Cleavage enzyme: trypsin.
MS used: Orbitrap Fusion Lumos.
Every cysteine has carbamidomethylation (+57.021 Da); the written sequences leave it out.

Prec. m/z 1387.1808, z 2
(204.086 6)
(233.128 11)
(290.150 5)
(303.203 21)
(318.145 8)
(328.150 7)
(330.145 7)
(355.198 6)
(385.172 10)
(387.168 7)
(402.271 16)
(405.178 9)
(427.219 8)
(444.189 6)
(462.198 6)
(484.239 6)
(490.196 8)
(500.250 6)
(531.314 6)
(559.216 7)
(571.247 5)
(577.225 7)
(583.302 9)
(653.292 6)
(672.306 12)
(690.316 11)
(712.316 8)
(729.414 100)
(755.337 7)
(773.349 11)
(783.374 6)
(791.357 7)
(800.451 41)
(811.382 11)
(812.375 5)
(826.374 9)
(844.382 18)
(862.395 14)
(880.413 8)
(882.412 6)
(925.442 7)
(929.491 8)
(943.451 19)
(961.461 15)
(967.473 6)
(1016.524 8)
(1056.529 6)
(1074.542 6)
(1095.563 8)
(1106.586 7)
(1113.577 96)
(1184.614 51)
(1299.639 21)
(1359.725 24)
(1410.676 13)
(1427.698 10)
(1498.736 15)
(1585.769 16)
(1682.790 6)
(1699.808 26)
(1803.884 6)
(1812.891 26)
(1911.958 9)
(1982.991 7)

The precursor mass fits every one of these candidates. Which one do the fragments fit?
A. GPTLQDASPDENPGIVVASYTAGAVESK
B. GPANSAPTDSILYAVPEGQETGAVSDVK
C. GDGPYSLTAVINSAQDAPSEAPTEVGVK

Candidate C, GDGPYSLTAVINSAQDAPSEAPTEVGVK.

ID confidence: near certain, 99%
Matched peaks: 303.203 is y3+, 402.271 is y4+, 531.314 is y5+, 729.414 is y7+, 800.451 is y8+, 929.491 is y9+, 1016.524 is y10+, 1113.577 is y11+, 1184.614 is y12+, 1299.639 is y13+, 1427.698 is y14+, 1498.736 is y15+, 1585.769 is y16+, 1699.808 is y17+, 1812.891 is y18+, 1911.958 is y19+, 1982.991 is y20+, 490.196 is b5+, 577.225 is b6+, 690.316 is b7+, 791.357 is b8+, 862.395 is b9+, 961.461 is b10+, 1074.542 is b11+, 1095.563 is y11-H2O+, 1410.676 is y14-NH3+, 1682.790 is y17-NH3+, 559.216 is b6-H2O+, 773.349 is b8-H2O+, 844.382 is b9-H2O+, 943.451 is b10-H2O+, 1056.529 is b11-H2O+, 462.198 is a5+, 318.145 is internal GPY, 328.150 is internal PTE, 385.172 is internal APSE, 405.178 is internal GPYS, 427.219 is internal PTEV, 484.239 is internal PTEVG